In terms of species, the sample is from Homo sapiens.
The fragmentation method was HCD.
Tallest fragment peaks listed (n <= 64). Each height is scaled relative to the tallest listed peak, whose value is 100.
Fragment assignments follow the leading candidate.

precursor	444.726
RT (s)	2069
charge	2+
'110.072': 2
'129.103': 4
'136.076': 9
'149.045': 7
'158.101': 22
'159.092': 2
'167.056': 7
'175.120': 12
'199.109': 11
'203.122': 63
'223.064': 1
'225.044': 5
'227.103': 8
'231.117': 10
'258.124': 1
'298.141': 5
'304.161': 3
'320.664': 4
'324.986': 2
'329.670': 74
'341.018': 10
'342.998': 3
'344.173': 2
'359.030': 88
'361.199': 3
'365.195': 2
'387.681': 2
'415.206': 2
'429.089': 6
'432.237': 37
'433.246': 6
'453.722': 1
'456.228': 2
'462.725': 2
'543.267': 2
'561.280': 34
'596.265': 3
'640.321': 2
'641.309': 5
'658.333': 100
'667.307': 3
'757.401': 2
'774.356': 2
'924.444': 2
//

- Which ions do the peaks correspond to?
  175.120: y1 | 361.199: y2 | 432.237: y3 | 561.280: y4 | 658.333: y5 | 329.670: y5++ | 757.401: y6 | 231.117: b2 | 344.173: y2-NH3 | 415.206: y3-NH3 | 543.267: y4-H2O | 640.321: y5-H2O | 641.309: y5-NH3 | 320.664: y5-H2O++ | 203.122: a2 | 199.109: int PE-CO | 227.103: int PE | 258.124: int AW | 298.141: int PEA | 159.092: W immonium

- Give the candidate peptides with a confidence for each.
  MVPEAWR [0.99]

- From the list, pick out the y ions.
  y1, y2, y3, y4, y5 and y6.

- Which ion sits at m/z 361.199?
  For m/z 361.199, the assignment is y2: the last 2 residues (WR), charge 1+.